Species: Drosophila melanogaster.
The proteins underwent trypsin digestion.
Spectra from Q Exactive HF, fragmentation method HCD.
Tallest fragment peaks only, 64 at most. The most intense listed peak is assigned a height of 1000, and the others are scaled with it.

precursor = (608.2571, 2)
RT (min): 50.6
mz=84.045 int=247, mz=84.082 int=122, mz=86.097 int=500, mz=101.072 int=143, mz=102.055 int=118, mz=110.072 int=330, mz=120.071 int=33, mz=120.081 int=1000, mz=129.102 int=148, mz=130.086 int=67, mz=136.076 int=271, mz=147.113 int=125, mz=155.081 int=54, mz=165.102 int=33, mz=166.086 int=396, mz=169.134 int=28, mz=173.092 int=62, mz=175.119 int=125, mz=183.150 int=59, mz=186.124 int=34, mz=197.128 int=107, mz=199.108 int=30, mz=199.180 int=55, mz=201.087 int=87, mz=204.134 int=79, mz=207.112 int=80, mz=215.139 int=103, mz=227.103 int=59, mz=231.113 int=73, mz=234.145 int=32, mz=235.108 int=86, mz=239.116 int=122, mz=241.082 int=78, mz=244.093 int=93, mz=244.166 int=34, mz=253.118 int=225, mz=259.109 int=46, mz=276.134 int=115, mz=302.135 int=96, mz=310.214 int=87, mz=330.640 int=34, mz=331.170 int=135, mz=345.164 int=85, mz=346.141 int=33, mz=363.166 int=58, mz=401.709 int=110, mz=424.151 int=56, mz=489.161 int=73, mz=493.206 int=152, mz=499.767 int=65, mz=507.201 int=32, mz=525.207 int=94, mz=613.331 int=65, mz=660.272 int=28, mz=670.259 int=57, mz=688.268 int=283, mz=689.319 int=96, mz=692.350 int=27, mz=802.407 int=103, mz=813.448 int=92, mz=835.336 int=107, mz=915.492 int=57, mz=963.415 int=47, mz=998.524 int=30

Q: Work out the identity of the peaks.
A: [(84.045, "imm(Q-17)"), (101.072, "imm(Q)"), (110.072, "imm(H)"), (120.081, "imm(F)"), (136.076, "imm(Y)"), (166.086, "y1"), (235.108, "y2-18"), (239.116, "b2"), (253.118, "y2"), (276.134, "FQ internal"), (363.166, "y3-18"), (525.207, "b5"), (660.272, "a6"), (670.259, "b6-18"), (688.268, "b6"), (835.336, "b7")]

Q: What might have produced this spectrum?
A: THGNDYFQSF
Chance of being right: 0.99

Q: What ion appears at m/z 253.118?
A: At m/z 253.118 the ion is y2, which denotes the last 2 residues (SF), charge 1+.

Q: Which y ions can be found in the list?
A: y1 and y2.

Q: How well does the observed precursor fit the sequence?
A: The calculated m/z equals 608.2569; accordingly, the error equals +0.3 ppm.